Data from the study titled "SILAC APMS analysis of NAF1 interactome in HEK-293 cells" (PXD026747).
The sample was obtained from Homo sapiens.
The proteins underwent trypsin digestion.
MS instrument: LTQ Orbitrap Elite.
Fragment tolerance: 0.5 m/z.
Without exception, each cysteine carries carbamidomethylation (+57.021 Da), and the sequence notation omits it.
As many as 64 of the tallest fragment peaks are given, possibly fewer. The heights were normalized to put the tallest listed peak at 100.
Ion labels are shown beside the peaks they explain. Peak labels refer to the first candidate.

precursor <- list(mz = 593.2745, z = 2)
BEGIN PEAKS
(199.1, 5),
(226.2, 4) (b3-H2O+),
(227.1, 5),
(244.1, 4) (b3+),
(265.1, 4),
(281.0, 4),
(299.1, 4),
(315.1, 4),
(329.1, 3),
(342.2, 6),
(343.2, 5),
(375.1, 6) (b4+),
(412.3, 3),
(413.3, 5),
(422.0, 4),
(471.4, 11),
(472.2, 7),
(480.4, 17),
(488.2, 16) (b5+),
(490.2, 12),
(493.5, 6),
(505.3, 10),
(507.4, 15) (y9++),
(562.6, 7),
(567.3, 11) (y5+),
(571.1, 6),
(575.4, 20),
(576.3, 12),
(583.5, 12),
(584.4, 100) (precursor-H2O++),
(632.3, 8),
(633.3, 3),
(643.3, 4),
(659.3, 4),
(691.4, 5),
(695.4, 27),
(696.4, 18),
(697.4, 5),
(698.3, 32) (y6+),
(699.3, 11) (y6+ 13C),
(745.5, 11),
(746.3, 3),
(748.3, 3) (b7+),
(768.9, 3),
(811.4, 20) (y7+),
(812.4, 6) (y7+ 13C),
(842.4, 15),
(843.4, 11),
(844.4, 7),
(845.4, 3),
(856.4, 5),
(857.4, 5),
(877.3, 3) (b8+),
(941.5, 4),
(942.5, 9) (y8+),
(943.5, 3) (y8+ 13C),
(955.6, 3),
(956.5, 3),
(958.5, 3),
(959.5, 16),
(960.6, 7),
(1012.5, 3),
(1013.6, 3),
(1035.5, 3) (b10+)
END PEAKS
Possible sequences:
  GDAMIMEETGK[Label:2H(4)] | 99%
Bond coverage: 8 of 10 | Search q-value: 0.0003 | Protein: Proliferation-associated protein 2G4 (PA2G4, Q9UQ80) | Organism: Homo sapiens | Neutral mass: 1184.534 Da | Stretches of unproven order: G1-D2, T9-G10